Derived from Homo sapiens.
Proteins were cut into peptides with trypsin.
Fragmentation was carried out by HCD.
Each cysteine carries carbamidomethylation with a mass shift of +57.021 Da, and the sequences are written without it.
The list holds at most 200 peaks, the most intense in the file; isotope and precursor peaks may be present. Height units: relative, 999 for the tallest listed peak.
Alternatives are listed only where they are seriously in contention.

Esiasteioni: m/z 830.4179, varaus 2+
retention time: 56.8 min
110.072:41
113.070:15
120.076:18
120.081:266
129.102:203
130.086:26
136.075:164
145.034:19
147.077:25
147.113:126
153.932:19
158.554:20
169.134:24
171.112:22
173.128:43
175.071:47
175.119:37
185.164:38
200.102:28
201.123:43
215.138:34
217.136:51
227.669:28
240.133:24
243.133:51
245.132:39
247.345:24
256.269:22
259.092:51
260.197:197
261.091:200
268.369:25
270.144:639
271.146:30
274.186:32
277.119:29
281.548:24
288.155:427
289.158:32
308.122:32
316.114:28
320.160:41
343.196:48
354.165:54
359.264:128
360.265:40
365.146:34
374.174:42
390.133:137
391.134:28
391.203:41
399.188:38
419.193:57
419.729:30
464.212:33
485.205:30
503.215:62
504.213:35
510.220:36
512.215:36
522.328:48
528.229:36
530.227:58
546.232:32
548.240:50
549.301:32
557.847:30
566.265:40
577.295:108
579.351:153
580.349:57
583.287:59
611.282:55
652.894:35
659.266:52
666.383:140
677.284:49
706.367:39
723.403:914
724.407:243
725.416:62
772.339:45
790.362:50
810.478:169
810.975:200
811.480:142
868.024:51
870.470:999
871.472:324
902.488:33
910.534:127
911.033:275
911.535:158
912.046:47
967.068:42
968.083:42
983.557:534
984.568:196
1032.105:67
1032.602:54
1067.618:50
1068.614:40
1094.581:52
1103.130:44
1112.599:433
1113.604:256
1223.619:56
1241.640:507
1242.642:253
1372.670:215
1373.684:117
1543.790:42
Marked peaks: 147.11 -> y1 +K; 260.20 -> y2 +L; 359.26 -> y3 +V; 522.33 -> y4 +Y; 579.35 -> y5 +G; 666.38 -> y6 +S; 723.40 -> y7 +G; 870.47 -> y8 +F; 983.56 -> y9 +L; 1112.60 -> y10 +E; 1241.64 -> y11 +E; 1372.67 -> y12 +M; 175.07 -> b2 +SS; 288.16 -> b3 +L; 419.19 -> b4 +M; 548.24 -> b5 +E; 677.28 -> b6 +E; 790.36 -> b7 +L; 129.10 -> y1-H2O; 130.09 -> y1-NH3; 1094.58 -> y10-H2O; 1223.62 -> y11-H2O; 270.14 -> b3-H2O; 530.23 -> b5-H2O; 659.27 -> b6-H2O; 147.08 -> a2; 391.20 -> a4; 173.13 -> int(SL-CO); 201.12 -> int(SL); 215.14 -> int(EL-CO); 217.14 -> int(LM-CO); 243.13 -> int(EL); 245.13 -> int(LM); 259.09 -> int(EE); 261.09 -> int(ME); 308.12 -> int(SGY); 320.16 -> int(GYV); 365.15 -> int(GSGY); 374.17 -> int(LME); 390.13 -> int(MEE); 503.22 -> int(LMEE); 120.08 -> F immonium; 136.08 -> Y immonium; 271.15 -> b3-H2O M+1; 289.16 -> b3 M+1; 360.27 -> y3 M+1; 391.13 -> int(MEE) M+1; 580.35 -> y5 M+1; 724.41 -> y7 M+1; 725.42 -> y7 M+2; 871.47 -> y8 M+1; 984.57 -> y9 M+1; 1113.60 -> y10 M+1; 1242.64 -> y11 M+1; 1373.68 -> y12 M+1
Putative peptide: SSLMEELFGSGYVLK
Assignment confidence: 99%
Molecular formula: C75H118N16O24S | Precursor mass error: -0.8 ppm